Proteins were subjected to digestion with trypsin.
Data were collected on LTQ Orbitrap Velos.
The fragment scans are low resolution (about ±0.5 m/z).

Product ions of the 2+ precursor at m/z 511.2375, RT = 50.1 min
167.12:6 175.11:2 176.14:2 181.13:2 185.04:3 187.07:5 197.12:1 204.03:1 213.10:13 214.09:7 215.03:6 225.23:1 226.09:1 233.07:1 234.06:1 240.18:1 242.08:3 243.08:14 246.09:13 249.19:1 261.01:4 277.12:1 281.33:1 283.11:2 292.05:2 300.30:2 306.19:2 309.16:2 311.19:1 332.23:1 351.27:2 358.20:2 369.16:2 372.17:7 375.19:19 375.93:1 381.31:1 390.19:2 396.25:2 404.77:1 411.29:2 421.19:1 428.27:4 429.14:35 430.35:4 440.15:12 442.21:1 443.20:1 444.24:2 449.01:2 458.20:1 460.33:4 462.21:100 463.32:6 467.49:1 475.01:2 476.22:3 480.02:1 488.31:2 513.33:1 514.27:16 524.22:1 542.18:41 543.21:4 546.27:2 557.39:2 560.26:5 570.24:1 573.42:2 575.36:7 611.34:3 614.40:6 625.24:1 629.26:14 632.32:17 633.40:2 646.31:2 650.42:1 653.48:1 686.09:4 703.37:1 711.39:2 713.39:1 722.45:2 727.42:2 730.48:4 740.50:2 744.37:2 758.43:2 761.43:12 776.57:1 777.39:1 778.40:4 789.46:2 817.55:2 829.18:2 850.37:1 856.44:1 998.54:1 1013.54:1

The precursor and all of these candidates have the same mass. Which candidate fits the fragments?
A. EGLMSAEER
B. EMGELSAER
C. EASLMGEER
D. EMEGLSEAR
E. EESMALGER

Option D.

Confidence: 99%
Peak assignments:
y1 175.11
y2 246.09
y3 375.19
y4 462.21
y5 575.36
y6 632.32
y7 761.43
b2 261.01
b5 560.26
y4-H2O 444.24
y6-H2O 614.40
b2-H2O 243.08
b4-H2O 429.14
b5-H2O 542.18
b6-H2O 629.26
b7-H2O 758.43
y4 M+1 463.32
y6 M+1 633.40